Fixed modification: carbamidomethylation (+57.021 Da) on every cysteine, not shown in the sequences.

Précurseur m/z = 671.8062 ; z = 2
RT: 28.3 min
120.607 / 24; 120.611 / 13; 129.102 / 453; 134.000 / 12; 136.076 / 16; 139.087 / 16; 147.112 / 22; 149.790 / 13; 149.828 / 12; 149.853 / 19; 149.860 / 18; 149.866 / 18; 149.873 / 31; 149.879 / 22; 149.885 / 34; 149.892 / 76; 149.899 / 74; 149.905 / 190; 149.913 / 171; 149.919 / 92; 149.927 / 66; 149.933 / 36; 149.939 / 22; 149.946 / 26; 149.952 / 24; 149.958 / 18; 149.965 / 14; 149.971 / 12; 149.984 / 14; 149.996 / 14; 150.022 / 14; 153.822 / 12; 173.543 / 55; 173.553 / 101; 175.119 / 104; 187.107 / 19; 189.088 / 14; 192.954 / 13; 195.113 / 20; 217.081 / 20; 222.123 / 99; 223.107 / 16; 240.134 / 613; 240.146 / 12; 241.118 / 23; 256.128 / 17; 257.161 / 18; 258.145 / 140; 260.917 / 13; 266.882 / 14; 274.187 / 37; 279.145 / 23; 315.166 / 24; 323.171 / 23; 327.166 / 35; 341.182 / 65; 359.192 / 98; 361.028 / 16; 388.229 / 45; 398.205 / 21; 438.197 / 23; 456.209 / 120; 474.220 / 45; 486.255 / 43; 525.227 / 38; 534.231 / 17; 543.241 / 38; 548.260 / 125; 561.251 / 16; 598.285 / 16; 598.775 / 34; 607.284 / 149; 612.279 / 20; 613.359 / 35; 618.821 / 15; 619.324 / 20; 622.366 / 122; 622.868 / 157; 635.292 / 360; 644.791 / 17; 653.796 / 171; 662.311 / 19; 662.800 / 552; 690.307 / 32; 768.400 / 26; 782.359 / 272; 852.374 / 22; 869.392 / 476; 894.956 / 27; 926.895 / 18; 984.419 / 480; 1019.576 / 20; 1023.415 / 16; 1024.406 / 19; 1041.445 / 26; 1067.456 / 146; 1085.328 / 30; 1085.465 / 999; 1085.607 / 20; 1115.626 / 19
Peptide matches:
#1 EKTDSFSCNVR, probability 99%
Modified residues: only the fixed ones
Elemental formula: C54H87N17O21S
Intensity explained: 62%
Backbone bonds with an ion: 10 of 10
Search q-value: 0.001
Measured neutral mass: 1341.598 Da
Peptide ends: one end was not made by the enzyme
Order taken from the database: none
Fragment matches: 1085.47 y9, 240.13 b2-H2O, 662.80 precursor-H2O²⁺, 984.42 y8, 869.39 y7, 635.29 y5, 782.36 y6, 607.28 y10²⁺, 1067.46 y9-H2O, 258.15 b2, 548.26 y4, 456.21 b4-H2O, 175.12 y1, 359.19 b3, 341.18 b3-H2O, 474.22 b4, 388.23 y3, 543.24 y9²⁺, 274.19 y2, 598.78 y10-NH3²⁺, 690.31 b6-H2O, 241.12 b2-NH3, 217.08 internal TD, 257.16 y2-NH3, 534.23 y9-H2O²⁺, 598.29 y10-H2O²⁺, 561.25 b5, 189.09 internal TD-CO

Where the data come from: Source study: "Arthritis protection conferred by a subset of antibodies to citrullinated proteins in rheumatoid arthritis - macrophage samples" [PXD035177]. The sample derives from Mus musculus. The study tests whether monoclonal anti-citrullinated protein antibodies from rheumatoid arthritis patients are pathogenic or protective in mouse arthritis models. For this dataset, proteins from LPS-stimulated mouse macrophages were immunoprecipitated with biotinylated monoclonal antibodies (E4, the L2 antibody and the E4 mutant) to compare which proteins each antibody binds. Sample details: material: macrophage protein extract; treatment: LPS stimulation overnight; dose: 500 ng/ml LPS; extract: immunoprecipitation with biotinylated monoclonal antibody. Digestion: trypsin. Instrument: Orbitrap Fusion Lumos, HCD.